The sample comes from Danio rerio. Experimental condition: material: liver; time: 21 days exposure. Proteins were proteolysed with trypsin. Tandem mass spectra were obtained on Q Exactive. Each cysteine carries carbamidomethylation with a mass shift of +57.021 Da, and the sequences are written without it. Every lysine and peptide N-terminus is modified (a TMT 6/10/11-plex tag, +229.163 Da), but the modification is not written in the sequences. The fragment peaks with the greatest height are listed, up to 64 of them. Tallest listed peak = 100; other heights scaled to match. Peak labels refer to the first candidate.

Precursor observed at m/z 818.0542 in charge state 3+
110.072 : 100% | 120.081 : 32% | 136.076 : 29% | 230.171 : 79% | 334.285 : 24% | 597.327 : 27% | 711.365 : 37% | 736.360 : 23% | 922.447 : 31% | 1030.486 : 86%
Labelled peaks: 736.360 = y6+, 922.447 = y7+ +W, 597.327 = b3+ +FGY, 711.365 = b4+ +N, 1030.486 = b7+ +FGD, 110.072 = imm(H), 120.081 = imm(F), 136.076 = imm(Y), 230.171 = tag ion
Likeliest peptide: FGYNFGDYLSHWLSMETR
Probability: 0.90
Elemental formula: C111[13C]4H159N26[15N]O31S
Precursor mass error: -4.6 ppm
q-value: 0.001
Protein: phosphoenolpyruvate carboxykinase (GTP) (pck2, Q6P3H6)
Protein positions: 495-512
Protein's organism: Danio rerio
Neutral mass: 2451.141 Da
Cleavage: one end was not made by the enzyme
Residues whose order the peaks leave open: F1-Y3, F5-D7, Y8-H11, L13-R18